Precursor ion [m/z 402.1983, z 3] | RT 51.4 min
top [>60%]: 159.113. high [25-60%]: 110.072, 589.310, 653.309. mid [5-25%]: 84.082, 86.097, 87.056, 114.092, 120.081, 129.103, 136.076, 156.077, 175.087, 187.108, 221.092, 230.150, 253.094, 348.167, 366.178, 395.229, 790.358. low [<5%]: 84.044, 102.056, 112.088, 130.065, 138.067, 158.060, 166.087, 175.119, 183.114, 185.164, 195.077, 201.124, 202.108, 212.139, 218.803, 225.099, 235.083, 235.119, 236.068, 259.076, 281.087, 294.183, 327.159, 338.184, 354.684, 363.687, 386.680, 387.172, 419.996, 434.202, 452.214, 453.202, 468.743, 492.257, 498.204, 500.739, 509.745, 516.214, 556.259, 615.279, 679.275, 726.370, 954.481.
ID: SVLDHPFM(+15.99)SR, very high
Theoretical neutral mass: 1203.5706 Da; Cleavages seen: 5 of 9; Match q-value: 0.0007; From protein: Serine/threonine-protein kinase PLK4 (PLK4, O00444); Position in protein: 258-267; Stretches of unproven order: S1-V2, D4-H5, F7-S9
Assigned peaks: 86.097 -> Imm-L/I; 110.072 -> Imm-H; 112.088 -> Imm-R-NH3; 120.081 -> Imm-F; 159.113 -> a2; 175.119 -> y1; 187.108 -> b2; 225.099 -> internal DH-CO; 235.119 -> internal HP; 253.094 -> internal DH; 327.159 -> y5++; 366.178 -> internal LDH; 386.680 -> y6-H2O++; 387.172 -> y6-NH3++; 453.202 -> y7++; 492.257 -> y4-CH4SO; 500.739 -> y8-H2O++; 509.745 -> y8++; 556.259 -> y4; 589.310 -> y5-CH4SO; 653.309 -> y5; 726.370 -> y6-CH4SO; 954.481 -> y8-CH4SO

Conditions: The sample under study is from Homo sapiens. Conditions of this sample: extract: MHC class I immunoprecipitated peptides. No protease digestion was performed before the peptides were measured. MS used: orbitrap.